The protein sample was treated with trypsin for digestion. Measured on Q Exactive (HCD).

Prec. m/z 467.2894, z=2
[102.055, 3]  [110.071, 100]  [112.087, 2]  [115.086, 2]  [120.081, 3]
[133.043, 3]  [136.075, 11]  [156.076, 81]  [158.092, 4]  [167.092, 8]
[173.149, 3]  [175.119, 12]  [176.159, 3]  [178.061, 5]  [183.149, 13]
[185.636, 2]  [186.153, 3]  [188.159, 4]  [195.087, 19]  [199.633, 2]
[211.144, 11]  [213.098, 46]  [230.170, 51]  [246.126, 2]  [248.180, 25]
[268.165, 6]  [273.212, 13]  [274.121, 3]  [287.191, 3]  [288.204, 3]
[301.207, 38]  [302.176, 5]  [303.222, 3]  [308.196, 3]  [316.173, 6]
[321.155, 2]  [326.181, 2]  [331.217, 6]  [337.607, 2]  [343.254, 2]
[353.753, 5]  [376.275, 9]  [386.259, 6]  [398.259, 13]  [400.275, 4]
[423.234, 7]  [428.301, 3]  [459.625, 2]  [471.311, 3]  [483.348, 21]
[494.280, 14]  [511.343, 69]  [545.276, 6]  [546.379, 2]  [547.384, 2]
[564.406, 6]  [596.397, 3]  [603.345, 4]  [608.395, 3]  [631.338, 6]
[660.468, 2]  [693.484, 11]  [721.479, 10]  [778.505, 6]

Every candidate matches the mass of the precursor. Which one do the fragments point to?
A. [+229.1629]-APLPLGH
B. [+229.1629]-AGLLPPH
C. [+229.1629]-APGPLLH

The answer is A. The matched b and y ions number 10 for A, 4 for B and 4 for C.

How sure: 0.98
Labelled peaks: y1 = 156.076 | y2 = 213.098 | y3 = 326.181 | y4 = 423.234 | b1 = 301.207 | b2 = 398.259 | b3 = 511.343 | b4 = 608.395 | b5 = 721.479 | b6 = 778.505 | y2-H2O = 195.087 | a1 = 273.212 | a3 = 483.348 | a5 = 693.484 | internal PL-CO = 183.149 | internal PL = 211.144 | internal PLG = 268.165 | internal PLP = 308.196 | Imm-H = 110.071 | intact tag = 230.170